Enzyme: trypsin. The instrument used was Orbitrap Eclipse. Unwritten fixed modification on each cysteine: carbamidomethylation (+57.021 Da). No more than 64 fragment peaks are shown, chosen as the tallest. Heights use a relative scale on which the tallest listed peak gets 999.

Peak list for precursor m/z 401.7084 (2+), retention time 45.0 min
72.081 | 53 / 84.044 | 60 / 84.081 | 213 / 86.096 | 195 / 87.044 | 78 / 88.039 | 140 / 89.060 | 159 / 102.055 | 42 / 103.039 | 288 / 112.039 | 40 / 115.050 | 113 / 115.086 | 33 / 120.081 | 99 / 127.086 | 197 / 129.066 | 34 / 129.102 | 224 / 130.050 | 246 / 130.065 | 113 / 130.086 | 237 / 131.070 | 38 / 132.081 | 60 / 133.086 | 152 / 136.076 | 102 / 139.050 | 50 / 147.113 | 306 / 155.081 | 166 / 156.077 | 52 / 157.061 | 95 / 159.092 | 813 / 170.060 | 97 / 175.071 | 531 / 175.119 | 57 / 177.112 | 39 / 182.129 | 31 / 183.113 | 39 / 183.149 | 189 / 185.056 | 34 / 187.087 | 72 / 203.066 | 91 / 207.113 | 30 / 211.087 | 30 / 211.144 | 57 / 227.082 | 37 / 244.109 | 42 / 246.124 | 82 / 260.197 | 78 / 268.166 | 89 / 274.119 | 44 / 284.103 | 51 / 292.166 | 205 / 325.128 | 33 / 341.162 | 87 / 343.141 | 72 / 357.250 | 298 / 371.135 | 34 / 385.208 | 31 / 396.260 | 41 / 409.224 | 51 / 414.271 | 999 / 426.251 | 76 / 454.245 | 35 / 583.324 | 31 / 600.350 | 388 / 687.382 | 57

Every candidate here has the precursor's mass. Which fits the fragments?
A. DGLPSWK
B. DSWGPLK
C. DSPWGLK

B fits best. Number of matched b and y ions: 2 for A, 7 for B and 5 for C.

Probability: 99%
Interpreted peaks: Imm-K-NH3 at 84.08; Imm-L/I at 86.10; a1 at 88.04; int GP-CO at 127.09; y1-H2O at 129.10; y1-NH3 at 130.09; y1 at 147.11; int GP at 155.08; Imm-W at 159.09; a2 at 175.07; int PL-CO at 183.15; b2-H2O at 185.06; b2 at 203.07; int PL at 211.14; int WG at 244.11; int SW-CO at 246.12; y2 at 260.20; int GPL at 268.17; int SW at 274.12; y5-NH3(2+) at 292.17; int WGP at 341.16; y3 at 357.25; b3-H2O at 371.14; y4-H2O at 396.26; y4 at 414.27; int WGPL at 454.25; y5-NH3 at 583.32; y5 at 600.35; y6 at 687.38